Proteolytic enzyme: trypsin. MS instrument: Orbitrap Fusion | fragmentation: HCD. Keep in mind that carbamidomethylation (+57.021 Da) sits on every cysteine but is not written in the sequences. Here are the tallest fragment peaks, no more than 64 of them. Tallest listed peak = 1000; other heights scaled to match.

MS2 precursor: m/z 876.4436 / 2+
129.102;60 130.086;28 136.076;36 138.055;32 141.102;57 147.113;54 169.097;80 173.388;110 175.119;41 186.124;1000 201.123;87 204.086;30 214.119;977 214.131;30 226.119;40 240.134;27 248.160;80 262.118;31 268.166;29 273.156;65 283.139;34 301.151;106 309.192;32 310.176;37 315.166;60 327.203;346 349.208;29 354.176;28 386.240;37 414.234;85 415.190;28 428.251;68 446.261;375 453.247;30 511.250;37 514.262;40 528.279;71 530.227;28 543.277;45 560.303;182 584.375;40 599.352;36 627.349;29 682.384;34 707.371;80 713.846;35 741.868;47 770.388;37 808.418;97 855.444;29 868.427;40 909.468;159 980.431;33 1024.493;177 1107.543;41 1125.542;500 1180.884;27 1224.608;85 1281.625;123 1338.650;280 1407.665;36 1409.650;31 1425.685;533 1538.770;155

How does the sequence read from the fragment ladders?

Taking the precursor at m/z 876.4436 with its charge of 2+, we get a neutral mass of 1750.873 Da.

The y series is read from the C-terminus and starts from water plus a proton (19.018):
y1 147.113: +128.095 = K
y2 248.160: +101.047 = T
y3 349.208: +101.048 = T
y4 446.261: +97.053 = P
y5 560.303: +114.042 = N
y6 707.371: +147.068 = F
y7 808.418: +101.047 = T
y8 909.468: +101.050 = T
y9 1024.493: +115.025 = D
y10 1125.542: +101.049 = T
y11 1224.608: +99.066 = V
y12 1281.625: +57.017 = G
y13 1338.650: +57.025 = G
y14 1425.685: +87.035 = S
y15 1538.770: +113.085 = L/I
Last y ion to MH+: 213.11 = a mass that would fit G + R, or N + V

b ions in order from the N-terminus, measured from a proton (1.007):
b2 214.119: +213.112 = a mass that would fit G + R, or N + V
b3 327.203: +113.084 = L/I
b4 414.234: +87.031 = S
b 528.279: +114.045 = possibly N, or G + G
b 627.349: +99.070 = V

Sequence with mass gaps: (213.112 Da)LSGGVTDTTFNPTTK. Read L as L or I.

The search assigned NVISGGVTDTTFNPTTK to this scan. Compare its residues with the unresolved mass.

213.112 Da is NV, whose residues add up to 213.111.
Its calculated mass is 1750.874 Da, and the precursor gives 1750.873.

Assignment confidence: 0.99
Fragment ions: 147.11 (y1) | 248.16 (y2) | 349.21 (y3) | 446.26 (y4) | 560.30 (y5) | 707.37 (y6) | 808.42 (y7) | 909.47 (y8) | 1024.49 (y9) | 1125.54 (y10) | 1224.61 (y11) | 1281.63 (y12) | 1338.65 (y13) | 1425.69 (y14) | 1538.77 (y15) | 214.12 (b2) | 327.20 (b3) | 414.23 (b4) | 528.28 (b6) | 627.35 (b7) | 129.10 (y1-H2O) | 130.09 (y1-NH3) | 428.25 (y4-H2O) | 543.28 (y5-NH3) | 1407.67 (y14-H2O) | 309.19 (b3-H2O) | 310.18 (b3-NH3) | 453.25 (b5-H2O) | 511.25 (b6-NH3) | 186.12 (a2) | 386.24 (a4) | 599.35 (a7) | 201.12 (int. IS) | 262.12 (int. FN) | 301.15 (int. SGGV) | 315.17 (int. ISGG)